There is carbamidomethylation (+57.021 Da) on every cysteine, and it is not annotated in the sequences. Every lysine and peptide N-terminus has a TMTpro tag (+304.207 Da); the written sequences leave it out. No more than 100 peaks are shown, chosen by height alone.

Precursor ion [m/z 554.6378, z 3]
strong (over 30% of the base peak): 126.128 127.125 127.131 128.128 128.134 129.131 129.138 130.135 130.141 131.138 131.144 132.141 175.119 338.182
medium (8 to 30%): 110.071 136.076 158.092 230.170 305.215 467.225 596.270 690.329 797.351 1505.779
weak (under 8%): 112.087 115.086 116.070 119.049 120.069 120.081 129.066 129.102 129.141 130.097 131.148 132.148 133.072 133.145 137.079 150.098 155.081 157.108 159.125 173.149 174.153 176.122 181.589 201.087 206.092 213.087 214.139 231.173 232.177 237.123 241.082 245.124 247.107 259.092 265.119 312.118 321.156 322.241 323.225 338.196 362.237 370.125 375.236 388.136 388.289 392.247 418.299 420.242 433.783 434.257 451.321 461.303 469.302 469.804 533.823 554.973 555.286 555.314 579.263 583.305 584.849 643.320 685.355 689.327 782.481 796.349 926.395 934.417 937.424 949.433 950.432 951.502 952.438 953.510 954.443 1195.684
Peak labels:
- 175.119: y1 +R
- 338.182: y2 +Y
- 467.225: y3 +E
- 596.270: y4 +E
- 796.349: y6 +AE
- 433.783: b2++ +KE
- 469.302: b3++ +A
- 533.823: b4++ +E
- 1195.684: b5 +E
- 157.108: y1-H2O
- 158.092: y1-NH3
- 321.156: y2-NH3
- 370.125: internal EEE-H2O
- 388.136: internal EEE
- 112.087: imm(R-NH3)
- 136.076: imm(Y)
- 305.215: intact tag
- 126.128: reporter
- 127.125: reporter
- 127.131: reporter
- 128.128: reporter
- 128.134: reporter
- 129.131: reporter
- 129.138: reporter
- 129.141: reporter
- 130.135: reporter
- 130.141: reporter
- 131.138: reporter
- 131.144: reporter
- 131.148: reporter
- 132.141: reporter
- 132.148: reporter
- 133.145: reporter
- 137.079: imm(Y) 13C
- 176.122: y1 13C
- 469.804: b3++ 13C
Proposed sequence: KEAEEEYR - 99%
Mods: only the fixed ones
Formula: C60[13C]14H118N14[15N]4O24
Calculated monoisotopic mass: 1660.8917 Da
Mass error: -0.1 ppm
Share of listed intensity explained: 86%
Cleavages seen: 6 of 7
Protein match: Putative RNA-binding protein Luc7-like 1 (Luc7l, Q9CYI4)
Order not fixed by the main ion series: K1-E2

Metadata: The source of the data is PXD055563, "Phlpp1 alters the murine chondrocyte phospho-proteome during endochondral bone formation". Species of origin: Mus musculus. Experimental condition: material: chondrocytes; extract: total protein (unenriched); fraction: 07. Digestion enzyme: trypsin. MS/MS acquired on Orbitrap Fusion Lumos.